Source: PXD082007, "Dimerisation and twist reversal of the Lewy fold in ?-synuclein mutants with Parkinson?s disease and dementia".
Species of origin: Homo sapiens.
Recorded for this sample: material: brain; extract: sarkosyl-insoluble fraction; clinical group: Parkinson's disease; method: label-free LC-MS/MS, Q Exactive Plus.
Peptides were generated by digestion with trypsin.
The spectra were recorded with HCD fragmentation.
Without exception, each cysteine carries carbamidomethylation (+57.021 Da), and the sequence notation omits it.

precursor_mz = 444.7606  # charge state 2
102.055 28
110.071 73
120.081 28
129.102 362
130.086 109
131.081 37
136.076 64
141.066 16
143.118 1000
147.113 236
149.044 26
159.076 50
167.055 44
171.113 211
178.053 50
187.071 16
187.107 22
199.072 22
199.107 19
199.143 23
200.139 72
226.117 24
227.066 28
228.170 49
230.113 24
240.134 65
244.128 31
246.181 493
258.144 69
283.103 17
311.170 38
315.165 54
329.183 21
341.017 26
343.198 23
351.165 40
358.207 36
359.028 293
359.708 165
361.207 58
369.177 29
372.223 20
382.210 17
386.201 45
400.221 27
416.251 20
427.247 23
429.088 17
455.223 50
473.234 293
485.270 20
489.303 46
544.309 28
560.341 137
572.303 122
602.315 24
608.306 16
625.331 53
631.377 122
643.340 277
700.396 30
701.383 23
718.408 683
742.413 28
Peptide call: GISAAKDVK (prob. 0.99)
Mods: none
Monoisotopic mass: 887.5076 Da
Precursor mass error: -1.1 ppm
Intensity explained: 76%
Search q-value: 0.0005
Species: Homo sapiens
Neutral mass: 887.507 Da
Order not fixed by the main ion series: none
Peaks accounted for: 147.113 (y1), 246.181 (y2), 361.207 (y3), 489.303 (y4), 560.341 (y5), 631.377 (y6), 718.408 (y7), 359.708 (y7²⁺), 416.251 (y8²⁺), 171.113 (b2), 258.144 (b3), 329.183 (b4), 400.221 (b5), 643.340 (b7), 742.413 (b8), 129.102 (y1-H2O), 130.086 (y1-NH3), 228.170 (y2-H2O), 343.198 (y3-H2O), 700.396 (y7-H2O), 701.383 (y7-NH3), 240.134 (b3-H2O), 311.170 (b4-H2O), 382.210 (b5-H2O), 625.331 (b7-H2O), 143.118 (a2), 372.223 (a5), 131.081 (int SA-CO), 141.066 (int SA-H2O), 159.076 (int SA), 200.139 (int AK), 230.113 (int SAA), 244.128 (int KD), 315.165 (int AKD), 358.207 (int SAAK), 386.201 (int AAKD)